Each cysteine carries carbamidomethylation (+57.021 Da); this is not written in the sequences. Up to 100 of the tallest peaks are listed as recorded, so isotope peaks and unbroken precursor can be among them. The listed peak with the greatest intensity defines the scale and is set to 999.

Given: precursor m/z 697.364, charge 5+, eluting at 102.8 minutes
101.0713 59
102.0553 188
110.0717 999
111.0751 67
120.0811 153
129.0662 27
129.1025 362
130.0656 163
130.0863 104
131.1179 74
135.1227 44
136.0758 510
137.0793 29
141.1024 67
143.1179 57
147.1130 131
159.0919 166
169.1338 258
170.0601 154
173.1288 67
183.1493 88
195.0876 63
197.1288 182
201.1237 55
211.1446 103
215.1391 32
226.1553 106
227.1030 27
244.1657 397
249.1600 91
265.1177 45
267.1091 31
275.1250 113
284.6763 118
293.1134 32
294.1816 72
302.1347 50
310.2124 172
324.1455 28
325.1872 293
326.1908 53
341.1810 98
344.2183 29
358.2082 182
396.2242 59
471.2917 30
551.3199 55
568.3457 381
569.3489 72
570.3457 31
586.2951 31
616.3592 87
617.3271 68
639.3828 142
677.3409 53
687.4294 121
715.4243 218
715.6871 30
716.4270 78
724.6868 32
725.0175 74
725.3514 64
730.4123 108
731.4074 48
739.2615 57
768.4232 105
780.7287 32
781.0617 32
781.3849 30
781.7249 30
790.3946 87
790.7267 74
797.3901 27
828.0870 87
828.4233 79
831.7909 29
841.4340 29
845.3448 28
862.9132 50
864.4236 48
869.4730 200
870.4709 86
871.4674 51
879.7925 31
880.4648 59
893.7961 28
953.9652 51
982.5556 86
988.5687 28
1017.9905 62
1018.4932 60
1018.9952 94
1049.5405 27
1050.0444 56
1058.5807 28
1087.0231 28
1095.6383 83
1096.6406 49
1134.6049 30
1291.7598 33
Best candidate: IWHHTFYNELRVAPEEHPMLLTEAPLNPK
How sure: fairly confident
Close rivals: none
Formula: C161H240N42O43S | Cleavages seen: 10 of 28 | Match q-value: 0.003 | Taxon: Mus musculus | Order taken from the database: I1-M19
Peak annotations: 110.0717 -> Imm-H; 136.0758 -> Imm-Y; 244.1657 -> y2; 568.3457 -> y5; 129.1025 -> y1-H2O; 325.1872 -> int. PLN; 869.4730 -> y8; 102.0553 -> Imm-E; 358.2082 -> y3; 197.1288 -> int. LT-H2O; 159.0919 -> Imm-W; 120.0811 -> Imm-F; 639.3828 -> y6; 147.1130 -> y1; 284.6763 -> y5^2; 275.1250 -> int. HH; 226.1553 -> y2-H2O; 768.4232 -> y7; 130.0863 -> y1-NH3; 211.1446 -> int. PL; 341.1810 -> y3-NH3; 183.1493 -> int. PL-CO; 790.3946 -> b12-NH3^2; 982.5556 -> y9; 870.4709 -> y8 M+1; 1095.6383 -> y10; 569.3489 -> y5 M+1; 111.0751 -> Imm-H M+1; 396.2242 -> int. APLN; 551.3199 -> y5-NH3; 326.1908 -> int. PLN M+1; 871.4674 -> y8 M+2; 302.1347 -> int. TEA; 1096.6406 -> y10 M+1; 215.1391 -> int. LT; 267.1091 -> int. EH; 471.2917 -> y4; 137.0793 -> Imm-Y M+1; 324.1455 -> int. WH; 227.1030 -> int. PE

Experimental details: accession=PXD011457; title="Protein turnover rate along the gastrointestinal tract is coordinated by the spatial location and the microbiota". Species sampled: Mus musculus. Protein digestion was performed with trypsin. The fragmentation method was HCD.